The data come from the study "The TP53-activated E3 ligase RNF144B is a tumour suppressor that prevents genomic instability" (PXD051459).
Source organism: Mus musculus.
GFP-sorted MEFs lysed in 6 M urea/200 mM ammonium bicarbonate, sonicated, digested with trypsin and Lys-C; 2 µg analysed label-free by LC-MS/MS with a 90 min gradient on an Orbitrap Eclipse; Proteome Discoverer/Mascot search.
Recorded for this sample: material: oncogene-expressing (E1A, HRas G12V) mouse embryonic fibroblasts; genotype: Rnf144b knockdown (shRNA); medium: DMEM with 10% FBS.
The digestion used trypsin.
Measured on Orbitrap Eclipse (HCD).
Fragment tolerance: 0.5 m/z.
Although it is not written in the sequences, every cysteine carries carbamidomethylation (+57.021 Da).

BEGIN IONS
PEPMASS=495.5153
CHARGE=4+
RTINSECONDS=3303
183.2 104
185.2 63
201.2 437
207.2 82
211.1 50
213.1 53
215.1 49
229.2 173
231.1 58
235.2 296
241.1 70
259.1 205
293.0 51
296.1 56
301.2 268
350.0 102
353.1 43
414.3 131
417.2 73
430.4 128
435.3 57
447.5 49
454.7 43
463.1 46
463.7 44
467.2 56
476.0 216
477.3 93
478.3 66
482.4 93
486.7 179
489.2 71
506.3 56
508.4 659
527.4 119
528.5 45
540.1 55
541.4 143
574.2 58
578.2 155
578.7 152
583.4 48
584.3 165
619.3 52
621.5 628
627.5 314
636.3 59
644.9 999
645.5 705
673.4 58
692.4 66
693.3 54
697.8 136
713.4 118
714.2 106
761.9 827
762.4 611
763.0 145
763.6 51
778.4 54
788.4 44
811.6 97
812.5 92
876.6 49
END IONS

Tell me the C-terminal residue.
Arginine, written R.

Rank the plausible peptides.
* VEEVPHPLDRDYQLLR 99%

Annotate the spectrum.
761.9 (y12^2+), 508.4 (y12^3+ or b9^2+), 201.2 (a2), 627.5 (y15^3+), 476.0 (y11^3+), 229.2 (b2 or b4^2+), 541.4 (y13^3+), 713.4 (y11^2+), 811.6 (y13^2+), 482.4 (y7^2+), 692.4 (y5), 673.4 (b6-H2O), 211.1 (b2-H2O), 788.4 (b7)

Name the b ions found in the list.
b7.

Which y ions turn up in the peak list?
y5, y7, y11, y12, y13 and y15.